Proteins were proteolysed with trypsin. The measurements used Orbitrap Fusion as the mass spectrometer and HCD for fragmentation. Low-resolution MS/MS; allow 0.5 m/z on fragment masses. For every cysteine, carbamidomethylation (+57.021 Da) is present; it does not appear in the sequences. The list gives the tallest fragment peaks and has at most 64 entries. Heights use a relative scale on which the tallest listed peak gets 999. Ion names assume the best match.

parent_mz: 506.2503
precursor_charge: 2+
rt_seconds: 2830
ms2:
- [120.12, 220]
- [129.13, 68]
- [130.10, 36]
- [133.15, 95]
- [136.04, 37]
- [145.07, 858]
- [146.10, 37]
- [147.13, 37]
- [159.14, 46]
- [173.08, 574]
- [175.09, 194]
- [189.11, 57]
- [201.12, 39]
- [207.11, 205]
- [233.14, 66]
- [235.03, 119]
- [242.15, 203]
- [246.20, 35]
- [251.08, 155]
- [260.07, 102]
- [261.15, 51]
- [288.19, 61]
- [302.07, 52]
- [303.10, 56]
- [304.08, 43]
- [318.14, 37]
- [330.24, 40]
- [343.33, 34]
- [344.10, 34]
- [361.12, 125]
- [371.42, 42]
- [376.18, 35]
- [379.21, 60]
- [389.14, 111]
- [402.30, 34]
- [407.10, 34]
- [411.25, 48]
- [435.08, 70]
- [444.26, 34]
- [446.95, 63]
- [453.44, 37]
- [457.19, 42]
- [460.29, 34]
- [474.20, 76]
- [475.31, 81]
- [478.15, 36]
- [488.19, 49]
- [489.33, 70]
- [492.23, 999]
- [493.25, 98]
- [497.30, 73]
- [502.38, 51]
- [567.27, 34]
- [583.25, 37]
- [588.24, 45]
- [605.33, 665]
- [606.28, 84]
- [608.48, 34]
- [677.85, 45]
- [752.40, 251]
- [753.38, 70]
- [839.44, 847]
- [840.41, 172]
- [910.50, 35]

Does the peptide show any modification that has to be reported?
No, none.

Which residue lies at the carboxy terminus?
It is arginine (R).

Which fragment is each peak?
120.12,Imm-F
145.07,a2
173.08,b2
175.09,y1
242.15,b3-H2O
260.07,b3
379.21,a4
389.14,b4-H2O
407.10,b4
474.20,y4-H2O
492.23,y4
493.25,y4 isotope
588.24,y5-NH3
605.33,y5
606.28,y5 isotope
752.40,y6
753.38,y6 isotope
839.44,y7
840.41,y7 isotope
910.50,y8

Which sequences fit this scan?
TASFIGMER
Assignment confidence: confident, 99%
Other possibilities: nothing close

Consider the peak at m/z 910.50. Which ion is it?
mz=910.50; ion=y8; description=the last 8 residues (ASFIGMER), charge 1+

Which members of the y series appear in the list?
y1, y4, y5, y6, y7 and y8.